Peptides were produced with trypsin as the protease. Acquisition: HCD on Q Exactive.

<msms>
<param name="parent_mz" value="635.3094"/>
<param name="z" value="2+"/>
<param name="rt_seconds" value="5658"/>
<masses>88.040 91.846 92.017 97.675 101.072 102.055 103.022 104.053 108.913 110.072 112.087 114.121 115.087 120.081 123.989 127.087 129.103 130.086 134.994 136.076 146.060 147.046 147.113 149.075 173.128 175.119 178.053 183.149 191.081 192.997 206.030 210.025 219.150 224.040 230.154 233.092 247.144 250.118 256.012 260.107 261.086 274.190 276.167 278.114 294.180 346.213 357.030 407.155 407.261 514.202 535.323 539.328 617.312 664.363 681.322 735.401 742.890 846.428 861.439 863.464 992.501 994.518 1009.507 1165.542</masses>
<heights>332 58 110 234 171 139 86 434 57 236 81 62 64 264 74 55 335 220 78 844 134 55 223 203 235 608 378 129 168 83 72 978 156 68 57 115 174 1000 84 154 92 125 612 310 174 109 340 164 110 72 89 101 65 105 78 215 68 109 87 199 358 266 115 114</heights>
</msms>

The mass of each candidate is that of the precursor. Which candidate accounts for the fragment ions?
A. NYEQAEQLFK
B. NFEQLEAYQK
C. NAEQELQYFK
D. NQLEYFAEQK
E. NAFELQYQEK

Choice A, NYEQAEQLFK. Matched ions (b and y): 10 for A, 1 for B, 2 for C, 1 for D and 1 for E.

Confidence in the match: 99%
Ion assignments: 250.118: a2 | 136.076: imm Y | 992.501: y8 | 129.103: y1-H2O | 278.114: b2 | 120.081: imm F | 147.113: y1 | 130.086: y1-NH3 | 735.401: y6 | 863.464: y7 | 294.180: y2 | 101.072: imm Q | 407.155: b3 | 260.107: b2-H2O | 102.055: imm E | 407.261: y3 | 846.428: y7-NH3 | 664.363: y5 | 261.086: b2-NH3 | 535.323: y4